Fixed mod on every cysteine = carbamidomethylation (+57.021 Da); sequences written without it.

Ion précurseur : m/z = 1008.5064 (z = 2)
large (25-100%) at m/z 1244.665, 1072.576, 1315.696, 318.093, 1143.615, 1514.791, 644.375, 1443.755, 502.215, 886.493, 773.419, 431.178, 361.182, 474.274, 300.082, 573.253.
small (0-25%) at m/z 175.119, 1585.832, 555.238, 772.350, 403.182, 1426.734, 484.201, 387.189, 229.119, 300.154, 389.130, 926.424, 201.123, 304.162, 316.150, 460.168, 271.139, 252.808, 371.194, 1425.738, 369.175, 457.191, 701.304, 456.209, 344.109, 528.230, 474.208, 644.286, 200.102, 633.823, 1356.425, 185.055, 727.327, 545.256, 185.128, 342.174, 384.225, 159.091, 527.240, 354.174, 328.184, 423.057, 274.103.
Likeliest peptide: DSDLAAQATAWIEGILGER
Conf.: very high
Lower-ranked matches: none found
Elemental formula: C87H138N24O31; Theoretical neutral mass: 2014.9960 Da; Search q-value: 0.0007; Protein: Transgelin (NEMVEDRAFT_v1g161196, A7RPC0); Protein's organism: Nematostella vectensis; Observed mass: 2014.998 Da; Termini: one end was not made by the enzyme; Residues whose order the peaks leave open: D1-D3, G14-I15
Fragment matches: 159.091 [immonium W], 175.119 [y1], 185.055 [b2-H2O], 185.128 [internal LA], 200.102 [internal AQ], 201.123 [internal DL-CO], 229.119 [internal DL], 271.139 [internal AAQ], 300.082 [b3-H2O], 300.154 [internal DLA], 304.162 [y2], 316.150 [internal SDL], 318.093 [b3], 361.182 [y3], 371.194 [internal DLAA], 384.225 [internal LAAQ], 387.189 [internal SDLA], 403.182 [a4], 431.178 [b4], 474.274 [y4], 484.201 [b5-H2O], 502.215 [b5], 545.256 [a6], 555.238 [b6-H2O], 573.253 [b6], 644.375 [y6], 701.304 [b7], 772.350 [b8], 773.419 [y7], 886.493 [y8], 926.424 [b10-H2O], 1072.576 [y9], 1143.615 [y10], 1244.665 [y11], 1315.696 [y12], 1425.738 [y13-H2O], 1426.734 [y13-NH3], 1443.755 [y13], 1514.791 [y14], 1585.832 [y15]

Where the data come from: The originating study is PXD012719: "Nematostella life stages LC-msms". The sample comes from Nematostella vectensis. Enzymatic digestion was performed using trypsin. Mass spectrometer: Q Exactive. Fragmentation method: HCD.